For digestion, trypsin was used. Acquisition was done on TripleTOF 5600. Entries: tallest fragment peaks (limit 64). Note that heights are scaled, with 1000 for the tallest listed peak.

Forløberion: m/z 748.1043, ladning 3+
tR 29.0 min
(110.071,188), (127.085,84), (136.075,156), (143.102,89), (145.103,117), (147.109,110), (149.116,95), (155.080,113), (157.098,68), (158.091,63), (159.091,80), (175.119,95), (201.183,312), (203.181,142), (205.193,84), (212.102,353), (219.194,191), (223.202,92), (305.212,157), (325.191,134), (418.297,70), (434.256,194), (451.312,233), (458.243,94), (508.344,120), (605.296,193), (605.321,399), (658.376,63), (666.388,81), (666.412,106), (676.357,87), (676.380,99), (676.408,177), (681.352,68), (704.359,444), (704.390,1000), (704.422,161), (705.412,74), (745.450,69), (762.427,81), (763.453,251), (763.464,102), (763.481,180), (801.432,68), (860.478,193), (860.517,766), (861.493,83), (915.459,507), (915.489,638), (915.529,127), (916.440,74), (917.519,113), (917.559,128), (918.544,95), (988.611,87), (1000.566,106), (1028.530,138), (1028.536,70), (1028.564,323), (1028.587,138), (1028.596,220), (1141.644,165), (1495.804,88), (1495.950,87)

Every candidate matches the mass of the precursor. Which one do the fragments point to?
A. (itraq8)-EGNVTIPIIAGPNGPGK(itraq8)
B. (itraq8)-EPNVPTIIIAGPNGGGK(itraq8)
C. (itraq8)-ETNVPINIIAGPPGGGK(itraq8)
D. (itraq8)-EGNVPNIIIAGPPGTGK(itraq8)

It is D, (itraq8)-EGNVPNIIIAGPPGTGK(itraq8). The b and y ion matches total 5 for A, 3 for B, 3 for C and 13 for D.

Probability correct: 0.99
Peaks accounted for:
451.312 → y1
508.344 → y2
666.412 → y4
763.464 → y5
860.517 → y6
917.519 → y7
434.256 → b1
605.321 → b3
704.390 → b4
801.432 → b5
915.489 → b6
1028.564 → b7
1141.644 → b8
325.191 → y4-17^2
745.450 → y5-18
305.212 → tag ion